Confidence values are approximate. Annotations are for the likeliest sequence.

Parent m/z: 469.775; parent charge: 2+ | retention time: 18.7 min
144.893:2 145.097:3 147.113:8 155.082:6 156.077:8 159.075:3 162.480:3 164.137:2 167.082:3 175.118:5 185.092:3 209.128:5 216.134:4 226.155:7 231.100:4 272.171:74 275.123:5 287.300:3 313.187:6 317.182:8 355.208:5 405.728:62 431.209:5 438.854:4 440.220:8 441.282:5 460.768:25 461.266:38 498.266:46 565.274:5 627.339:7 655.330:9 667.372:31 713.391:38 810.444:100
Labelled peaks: y1 at 175.12, y2 at 272.17, y4 at 498.27, y6 at 713.39, y7 at 810.44, y7++ at 405.73, b2 at 226.16, b3 at 313.19, b4 at 441.28, b6 at 667.37, b2-NH3 at 209.13, precursor-H2O++ at 460.77, precursor-NH3++ at 461.27, PS-H2O internal at 167.08, PS internal at 185.09, SK internal at 216.13
Proposed peptide: KPSKPEPR
Confidence in the match: near certain
Elemental formula: C41H71N13O12
Monoisotopic mass: 937.5345 Da
Matched intensity: 82%
Backbone bonds with an ion: 6 of 7
Neutral mass: 937.535 Da
Residues the ladder does not order: P5-E6

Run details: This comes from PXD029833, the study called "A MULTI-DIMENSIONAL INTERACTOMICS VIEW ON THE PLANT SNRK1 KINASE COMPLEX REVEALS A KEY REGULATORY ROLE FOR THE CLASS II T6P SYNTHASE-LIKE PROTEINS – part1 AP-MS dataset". Derived from Arabidopsis thaliana. Digestion enzyme: trypsin.